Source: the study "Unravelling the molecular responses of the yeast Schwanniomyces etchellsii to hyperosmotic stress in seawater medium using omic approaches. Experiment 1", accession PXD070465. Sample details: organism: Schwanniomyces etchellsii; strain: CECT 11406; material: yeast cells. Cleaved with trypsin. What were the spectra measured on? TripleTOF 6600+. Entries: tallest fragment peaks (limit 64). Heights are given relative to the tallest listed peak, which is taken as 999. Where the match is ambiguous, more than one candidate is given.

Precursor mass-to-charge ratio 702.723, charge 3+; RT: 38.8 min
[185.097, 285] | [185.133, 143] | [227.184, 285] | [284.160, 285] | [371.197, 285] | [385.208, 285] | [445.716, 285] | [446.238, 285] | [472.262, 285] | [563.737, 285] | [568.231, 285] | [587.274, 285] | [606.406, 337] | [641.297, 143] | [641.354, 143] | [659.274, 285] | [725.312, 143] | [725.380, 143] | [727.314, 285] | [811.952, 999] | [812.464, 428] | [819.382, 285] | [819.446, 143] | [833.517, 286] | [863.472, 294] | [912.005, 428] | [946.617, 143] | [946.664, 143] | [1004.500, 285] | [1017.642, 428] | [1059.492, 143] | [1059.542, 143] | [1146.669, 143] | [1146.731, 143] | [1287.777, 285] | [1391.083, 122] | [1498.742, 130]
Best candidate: SPVTVGDYAAQAIINFAIKK - strong, 90%
Theoretical neutral mass: 2105.1521 Da; Bond coverage: 8 of 19
Peak identities: 811.952 (y(15)²⁺), 912.005 (y(17)²⁺), 1017.642 (y(9)), 606.406 (y(5)), 833.517 (y(7)), 284.160 (b(3)), 385.208 (b(4)), 446.238 (int. INFA), 819.382 (b(8)), 1287.777 (y(12)), 946.617 (y(8))